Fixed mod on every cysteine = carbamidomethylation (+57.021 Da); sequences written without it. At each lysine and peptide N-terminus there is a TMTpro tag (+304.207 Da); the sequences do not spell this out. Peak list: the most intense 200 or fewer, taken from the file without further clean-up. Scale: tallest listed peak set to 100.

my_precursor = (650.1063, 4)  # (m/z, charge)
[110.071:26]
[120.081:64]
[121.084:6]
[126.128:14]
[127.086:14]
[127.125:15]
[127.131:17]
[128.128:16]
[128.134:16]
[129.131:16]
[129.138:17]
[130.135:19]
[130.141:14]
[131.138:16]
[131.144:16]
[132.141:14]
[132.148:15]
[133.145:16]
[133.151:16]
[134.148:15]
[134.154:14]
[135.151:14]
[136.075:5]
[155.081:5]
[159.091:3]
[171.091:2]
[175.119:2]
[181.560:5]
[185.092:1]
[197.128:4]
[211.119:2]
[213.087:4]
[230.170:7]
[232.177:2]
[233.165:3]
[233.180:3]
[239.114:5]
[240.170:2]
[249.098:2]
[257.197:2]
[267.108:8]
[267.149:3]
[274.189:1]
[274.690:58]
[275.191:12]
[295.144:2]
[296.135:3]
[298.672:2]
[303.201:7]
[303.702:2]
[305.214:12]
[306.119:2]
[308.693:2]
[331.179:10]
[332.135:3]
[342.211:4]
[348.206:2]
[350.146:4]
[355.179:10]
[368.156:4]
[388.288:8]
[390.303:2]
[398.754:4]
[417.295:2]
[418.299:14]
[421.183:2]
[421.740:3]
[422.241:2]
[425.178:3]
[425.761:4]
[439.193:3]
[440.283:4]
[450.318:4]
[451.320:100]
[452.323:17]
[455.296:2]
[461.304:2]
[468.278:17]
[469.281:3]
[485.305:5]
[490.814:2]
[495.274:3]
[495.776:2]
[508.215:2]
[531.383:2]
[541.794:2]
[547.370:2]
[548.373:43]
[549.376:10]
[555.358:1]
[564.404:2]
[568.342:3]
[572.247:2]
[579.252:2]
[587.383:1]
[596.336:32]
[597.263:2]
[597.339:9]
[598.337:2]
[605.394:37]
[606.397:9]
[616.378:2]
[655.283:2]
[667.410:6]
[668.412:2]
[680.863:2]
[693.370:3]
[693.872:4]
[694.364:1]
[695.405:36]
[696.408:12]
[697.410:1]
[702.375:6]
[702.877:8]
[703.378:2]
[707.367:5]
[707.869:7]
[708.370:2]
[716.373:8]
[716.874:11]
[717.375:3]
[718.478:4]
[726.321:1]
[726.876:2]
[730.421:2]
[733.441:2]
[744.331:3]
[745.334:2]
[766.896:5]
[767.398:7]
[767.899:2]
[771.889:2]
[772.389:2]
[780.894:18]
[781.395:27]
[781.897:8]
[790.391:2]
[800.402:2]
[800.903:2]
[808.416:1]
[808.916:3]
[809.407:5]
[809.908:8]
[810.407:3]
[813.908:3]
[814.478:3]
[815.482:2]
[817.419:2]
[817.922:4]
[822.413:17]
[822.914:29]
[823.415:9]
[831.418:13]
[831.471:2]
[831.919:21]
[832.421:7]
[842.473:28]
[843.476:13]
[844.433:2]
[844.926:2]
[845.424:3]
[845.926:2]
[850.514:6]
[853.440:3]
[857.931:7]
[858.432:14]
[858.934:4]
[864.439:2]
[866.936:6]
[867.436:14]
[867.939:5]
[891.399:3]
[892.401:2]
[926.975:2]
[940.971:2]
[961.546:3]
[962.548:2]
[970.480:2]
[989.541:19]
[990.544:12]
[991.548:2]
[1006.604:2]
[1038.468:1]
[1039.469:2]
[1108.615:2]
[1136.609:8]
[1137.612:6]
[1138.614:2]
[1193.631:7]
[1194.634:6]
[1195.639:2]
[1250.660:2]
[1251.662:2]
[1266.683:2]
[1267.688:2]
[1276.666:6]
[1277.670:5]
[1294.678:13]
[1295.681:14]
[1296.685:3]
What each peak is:
y1 +K 451.320
y2 +P 548.373
y2++ 274.690
y3 +G 605.394
y3++ 303.201
y4 +L 718.478
b1 +Y 468.278
b2 +Q 596.336
b3 +V 695.405
b4 +F 842.473
b5 +F 989.541
b6 +F 1136.609
b7 +G 1193.631
b8 +T 1294.678
b9++ +H 716.373
b10++ +E 780.894
b11++ +T 831.418
b12++ +A 866.936
y3-H2O 587.383
b8-H2O 1276.666
b9-H2O++ 707.367
b10-H2O++ 771.889
b11-H2O++ 822.413
b12-H2O++ 857.931
a1 440.283
a2 568.342
a3 667.410
a4 814.478
a5 961.546
a6 1108.615
a8 1266.683
GP-CO internal 127.086
GP internal 155.081
TH-CO internal 211.119
TH internal 239.114
HE-H2O internal 249.098
HE internal 267.108
FF-CO internal 267.149
FF internal 295.144
GTH internal 296.135
THE-H2O internal 350.146
THE internal 368.156
GTHE internal 425.178
HETA internal 439.193
imm(H) 110.071
imm(F) 120.081
imm(Y) 136.075
whole tag 305.214
reporter 126.128
reporter 127.125
reporter 127.131
reporter 128.128
reporter 128.134
reporter 129.131
reporter 129.138
reporter 130.135
reporter 130.141
reporter 131.138
reporter 131.144
reporter 132.141
reporter 132.148
reporter 133.145
reporter 133.151
reporter 134.148
reporter 134.154
reporter 135.151
imm(F) isotope 121.084
y2++ isotope 275.191
y3++ isotope 303.702
y1 isotope 452.323
b1 isotope 469.281
y2 isotope 549.376
b2 isotope 597.339
b2 2nd isotope 598.337
y3 isotope 606.397
a3 isotope 668.412
b3 isotope 696.408
b3 2nd isotope 697.410
b9-H2O++ isotope 707.869
b9-H2O++ 2nd isotope 708.370
b9++ isotope 716.874
b9++ 2nd isotope 717.375
b10-H2O++ isotope 772.389
b10++ isotope 781.395
b10++ 2nd isotope 781.897
a4 isotope 815.482
b11-H2O++ isotope 822.914
b11-H2O++ 2nd isotope 823.415
b11++ isotope 831.919
b11++ 2nd isotope 832.421
b4 isotope 843.476
b12-H2O++ isotope 858.432
b12-H2O++ 2nd isotope 858.934
a5 isotope 962.548
b5 isotope 990.544
b5 2nd isotope 991.548
b6 isotope 1137.612
b6 2nd isotope 1138.614
b7 isotope 1194.634
b7 2nd isotope 1195.639
a8 isotope 1267.688
b8-H2O isotope 1277.670
b8 isotope 1295.681
b8 2nd isotope 1296.685
Putative peptide: YQVFFFGTHETAFLGPK 0.99
Modifications: only the fixed ones
Theoretical neutral mass: 2596.3975 Da
Mass error: -0.6 ppm
Share of listed intensity explained: 81%
Source protein: Hepatoma-derived growth factor (HDGF, P51858)
Residues: 45-61
Measured neutral mass: 2596.396 Da
Residues whose order the peaks leave open: none

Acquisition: In terms of species, the sample is from Homo sapiens. Sample conditions: strain: HEK293T; material: cell lysate; extract: DBIA-labelled cysteine peptides, streptavidin enrichment. Proteins were subjected to digestion with trypsin. Run on Orbitrap Eclipse, fragmented with HCD.